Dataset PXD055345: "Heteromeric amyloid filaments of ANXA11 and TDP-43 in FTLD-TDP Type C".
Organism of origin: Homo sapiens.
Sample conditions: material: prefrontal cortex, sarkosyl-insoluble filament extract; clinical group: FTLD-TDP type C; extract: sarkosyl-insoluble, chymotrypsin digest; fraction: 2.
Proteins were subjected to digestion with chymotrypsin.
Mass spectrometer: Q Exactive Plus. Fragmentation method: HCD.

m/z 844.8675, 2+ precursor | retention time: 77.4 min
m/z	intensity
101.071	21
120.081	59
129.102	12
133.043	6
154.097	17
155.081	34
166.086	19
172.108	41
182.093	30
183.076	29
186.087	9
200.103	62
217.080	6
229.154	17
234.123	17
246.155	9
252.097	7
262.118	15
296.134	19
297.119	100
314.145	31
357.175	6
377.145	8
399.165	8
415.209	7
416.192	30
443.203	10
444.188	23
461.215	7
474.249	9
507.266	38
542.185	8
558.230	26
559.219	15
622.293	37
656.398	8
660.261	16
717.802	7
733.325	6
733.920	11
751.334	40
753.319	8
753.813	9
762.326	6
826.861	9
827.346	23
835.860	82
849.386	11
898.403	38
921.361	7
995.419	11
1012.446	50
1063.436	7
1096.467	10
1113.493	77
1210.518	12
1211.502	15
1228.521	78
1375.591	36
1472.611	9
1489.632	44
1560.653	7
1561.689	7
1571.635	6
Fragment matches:
mz,ion
166.086,y1 +F
507.266,y4 +RNA
622.293,y5 +D
751.334,y6 +E
898.403,y7 +F
1012.446,y8 +N
1113.493,y9 +T
1228.521,y10 +D
1375.591,y11 +F
1489.632,y12 +N
200.103,b2 +QA
314.145,b3 +N
461.215,b4 +F
762.326,b13²⁺
733.325,y6-H2O
995.419,y8-NH3
1096.467,y9-NH3
1210.518,y10-H2O
1211.502,y10-NH3
1472.611,y12-NH3
182.093,b2-H2O
183.076,b2-NH3
296.134,b3-H2O
297.119,b3-NH3
443.203,b4-H2O
444.188,b4-NH3
558.230,b5-H2O
559.219,b5-NH3
660.261,b6-NH3
717.802,b12-H2O²⁺
753.319,b13-H2O²⁺
753.813,b13-NH3²⁺
101.071,a1
172.108,a2
835.860,p-H2O²⁺
186.087,internal-AN
217.080,internal-DT
234.123,internal-NF-CO
262.118,internal-NF
377.145,internal-NFD
120.081,F immonium
Possible peptides:
* QANFDTNFEDRNAF - secure, 99%
PTMs: none
Chemical formula: C73H101N21O26
From protein: Cytoplasmic FMR1-interacting protein 2 (CYFIP2, Q96F07)
Taxon: Homo sapiens
Precursor neutral mass: 1687.720 Da